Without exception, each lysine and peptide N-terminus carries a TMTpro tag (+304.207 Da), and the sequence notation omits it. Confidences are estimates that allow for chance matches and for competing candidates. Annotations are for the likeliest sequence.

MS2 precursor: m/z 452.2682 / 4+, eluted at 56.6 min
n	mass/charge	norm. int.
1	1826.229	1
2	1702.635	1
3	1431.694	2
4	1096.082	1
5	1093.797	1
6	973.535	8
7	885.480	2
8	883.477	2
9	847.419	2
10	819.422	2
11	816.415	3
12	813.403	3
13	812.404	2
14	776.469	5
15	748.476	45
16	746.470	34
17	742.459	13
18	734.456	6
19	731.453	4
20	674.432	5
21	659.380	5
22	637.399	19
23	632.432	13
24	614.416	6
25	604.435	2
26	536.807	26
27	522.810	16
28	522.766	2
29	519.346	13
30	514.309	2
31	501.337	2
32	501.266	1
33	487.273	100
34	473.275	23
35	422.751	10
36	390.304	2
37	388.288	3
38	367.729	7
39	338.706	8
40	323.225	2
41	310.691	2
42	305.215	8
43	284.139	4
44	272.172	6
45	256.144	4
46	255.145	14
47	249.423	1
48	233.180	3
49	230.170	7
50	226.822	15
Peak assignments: internal PW-CO (256.144) | internal PW (284.139) | intact tag (305.215) | y2-NH3^2+ (310.691) | b3^2+ (338.706) | y3^2+ (367.729) | b5^2+ (422.751) | y5-NH3^2+ (473.275) | b6^2+ (487.273) | b7^2+ (536.807) | y2 (637.399) | b3-NH3 (659.380) | y3 (734.456) | b6 (973.535)
Candidate: TRNPAEVPWK - 98%
Mods: only the fixed ones
Molecular formula: C70[13C]14H134N18[15N]4O21
Monoisotopic mass: 1805.0445 Da
Precursor mass error: -0.4 ppm
Share of listed intensity explained: 49%
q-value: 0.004
Protein: Glyceraldehyde-3-phosphate dehydrogenase (gapdh, Q6MP20)
Protein positions: 76-85
Observed mass: 1805.044 Da

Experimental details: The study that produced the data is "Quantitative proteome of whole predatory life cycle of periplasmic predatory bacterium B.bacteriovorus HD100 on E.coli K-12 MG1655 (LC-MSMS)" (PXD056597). The biological source of the sample is Bdellovibrio bacteriovorus HD100. Experimental condition: strain: HD100 and K-12 MG1655; material: cell pellet; genotype: wild type; medium: Ca/HEPES buffer. The proteins underwent trypsin digestion. Instrument | Orbitrap Fusion Lumos.